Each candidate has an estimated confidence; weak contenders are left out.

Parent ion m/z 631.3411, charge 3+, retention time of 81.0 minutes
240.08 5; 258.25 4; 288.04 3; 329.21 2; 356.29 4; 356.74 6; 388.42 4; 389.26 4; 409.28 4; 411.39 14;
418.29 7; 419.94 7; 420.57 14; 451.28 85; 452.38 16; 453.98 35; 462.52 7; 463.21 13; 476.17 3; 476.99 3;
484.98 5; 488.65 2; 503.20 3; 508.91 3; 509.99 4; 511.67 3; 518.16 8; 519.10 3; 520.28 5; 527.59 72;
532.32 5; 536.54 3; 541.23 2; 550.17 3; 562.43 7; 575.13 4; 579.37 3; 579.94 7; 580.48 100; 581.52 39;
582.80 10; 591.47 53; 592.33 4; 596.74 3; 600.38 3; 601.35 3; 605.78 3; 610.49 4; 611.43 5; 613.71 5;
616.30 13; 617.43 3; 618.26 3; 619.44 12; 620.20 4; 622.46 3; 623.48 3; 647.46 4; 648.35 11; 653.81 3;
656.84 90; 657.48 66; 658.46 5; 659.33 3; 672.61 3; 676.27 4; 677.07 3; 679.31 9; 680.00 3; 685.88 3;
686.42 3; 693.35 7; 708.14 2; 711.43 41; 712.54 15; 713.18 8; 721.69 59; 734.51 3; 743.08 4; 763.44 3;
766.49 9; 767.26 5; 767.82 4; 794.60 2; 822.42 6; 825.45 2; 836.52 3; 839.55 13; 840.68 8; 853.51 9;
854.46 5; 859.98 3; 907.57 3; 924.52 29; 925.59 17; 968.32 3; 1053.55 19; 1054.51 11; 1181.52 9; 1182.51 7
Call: [+304.2071]-LNFSSAEQMEK[+304.2071]
Match probability: 99%
Modifications: a TMTpro tag on the N-terminus and a TMTpro tag on K11 | Theoretical neutral mass: 1891.0006 Da | Precursor error: +0.4 ppm | Matched intensity: 69% | Backbone bonds with an ion: 10 of 10 | Protein: Retinal rod rhodopsin-sensitive cGMP 3',5'-cyclic phosphodiesterase subunit delta (Pde6d, O55057) | Organism: Mus musculus | Cleavage: one end was not made by the enzyme | Stretches of unproven order: none
Peak assignments:
* 451.28 = y1
* 580.48 = y2
* 711.43 = y3
* 839.55 = y4
* 420.57 = y4++
* 520.28 = y6++
* 418.29 = b1
* 532.32 = b2
* 679.31 = b3
* 766.49 = b4
* 853.51 = b5
* 924.52 = b6
* 463.21 = b6++
* 1053.55 = b7
* 527.59 = b7++
* 1181.52 = b8
* 591.47 = b8++
* 656.84 = b9++
* 721.69 = b10++
* 822.42 = y4-NH3
* 453.98 = b6-H2O++
* 582.80 = b8-H2O++ or b8-NH3++
* 452.38 = y1 isotope
* 581.52 = y2 isotope
* 712.54 = y3 isotope
* 840.68 = y4 isotope
* 854.46 = b5 isotope
* 925.59 = b6 isotope
* 1054.51 = b7 isotope
* 1182.51 = b8 isotope

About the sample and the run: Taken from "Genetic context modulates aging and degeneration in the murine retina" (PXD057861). The biological source of the sample is Mus musculus. Sample conditions: material: retina; mixed conditions: nine mouse strains at 4, 12 and 18 months, both sexes, plus pooled carrier channel. Protein cleavage by trypsin. Acquisition: CID on Orbitrap Eclipse. Fragment tolerance: 0.5 m/z.